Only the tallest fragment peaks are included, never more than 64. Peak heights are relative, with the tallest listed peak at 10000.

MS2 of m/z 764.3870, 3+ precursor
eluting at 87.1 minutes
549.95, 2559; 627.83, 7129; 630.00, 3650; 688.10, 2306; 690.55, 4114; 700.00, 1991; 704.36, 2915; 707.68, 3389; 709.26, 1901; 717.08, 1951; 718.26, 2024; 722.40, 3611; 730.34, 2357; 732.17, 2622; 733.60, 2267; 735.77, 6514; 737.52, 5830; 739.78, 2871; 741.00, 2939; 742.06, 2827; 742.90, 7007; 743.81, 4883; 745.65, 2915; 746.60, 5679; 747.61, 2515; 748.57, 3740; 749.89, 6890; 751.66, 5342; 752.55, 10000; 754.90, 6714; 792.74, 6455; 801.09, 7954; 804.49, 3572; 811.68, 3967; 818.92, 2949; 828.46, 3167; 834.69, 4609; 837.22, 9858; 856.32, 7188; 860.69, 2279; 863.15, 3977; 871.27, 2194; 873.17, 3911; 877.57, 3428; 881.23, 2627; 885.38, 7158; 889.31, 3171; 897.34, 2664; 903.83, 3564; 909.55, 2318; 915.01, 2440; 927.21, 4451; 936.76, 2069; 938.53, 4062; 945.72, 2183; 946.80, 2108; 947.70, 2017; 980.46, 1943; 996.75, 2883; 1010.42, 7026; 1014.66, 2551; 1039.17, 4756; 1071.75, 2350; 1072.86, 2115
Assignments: 690.55 y6 | 1014.66 y9 | 1071.75 y10 | 749.89 y15^2 | 903.83 y17^2 | 996.75 y18^2 | 688.10 b12^2
Call: K[Carboxymethyl]IWC[Carbamidomethyl]FGPDGTGPNILTDITK (confidence 30%)
Neutral mass: 2290.139 Da

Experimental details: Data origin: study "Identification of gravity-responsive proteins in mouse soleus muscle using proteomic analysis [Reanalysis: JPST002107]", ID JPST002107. Sample species: Mus musculus. Proteomic study of mouse soleus muscle under altered gravity (spaceflight, hypergravity and hindlimb unloading) to find gravity-responsive proteins linked to muscle and bone loss. Muscles from male C57BL/6J mice were analysed against matched controls, and soluble and insoluble protein fractions appear to have been measured separately. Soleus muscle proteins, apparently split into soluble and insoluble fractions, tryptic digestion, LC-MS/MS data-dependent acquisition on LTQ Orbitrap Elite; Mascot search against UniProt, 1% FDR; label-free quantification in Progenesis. Enzyme: trypsin. Instrument: LTQ Orbitrap Elite, CID. MS2 resolution: low (0.5 m/z tolerance).